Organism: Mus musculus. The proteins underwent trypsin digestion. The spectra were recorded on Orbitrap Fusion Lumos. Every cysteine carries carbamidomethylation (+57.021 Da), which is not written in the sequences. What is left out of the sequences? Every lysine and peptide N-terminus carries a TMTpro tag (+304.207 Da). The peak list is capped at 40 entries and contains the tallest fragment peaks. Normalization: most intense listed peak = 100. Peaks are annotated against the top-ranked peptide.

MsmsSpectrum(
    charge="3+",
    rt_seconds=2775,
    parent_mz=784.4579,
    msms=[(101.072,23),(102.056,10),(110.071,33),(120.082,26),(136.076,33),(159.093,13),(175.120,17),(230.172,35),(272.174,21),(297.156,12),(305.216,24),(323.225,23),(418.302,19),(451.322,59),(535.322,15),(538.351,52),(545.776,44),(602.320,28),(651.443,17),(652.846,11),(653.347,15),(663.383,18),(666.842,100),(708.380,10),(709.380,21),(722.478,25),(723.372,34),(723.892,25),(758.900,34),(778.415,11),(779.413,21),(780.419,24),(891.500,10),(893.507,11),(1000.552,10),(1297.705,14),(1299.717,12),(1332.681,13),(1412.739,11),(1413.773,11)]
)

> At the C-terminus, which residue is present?
K (lysine).

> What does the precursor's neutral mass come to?
2350.352 Da, from (m/z − 1.00728) × 3.

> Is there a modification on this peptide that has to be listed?
No.

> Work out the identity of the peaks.
101.072: Q immonium
102.056: E immonium
305.216: intact tag
451.322: y1
538.351: y2
545.776: b6^2
602.320: b7^2
651.443: y3
666.842: b8^2
722.478: y4
723.372: b9^2
758.900: b10^2
1332.681: b8

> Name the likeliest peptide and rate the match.
RQEQEDLELAIALSK
Match confidence: 0.99
Alternatives: none in contention

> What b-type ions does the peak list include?
b6, b7, b8, b9 and b10.

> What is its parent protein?
Epidermal growth factor receptor substrate 15-like 1 (Eps15l1, Q60902), residues 888 to 902.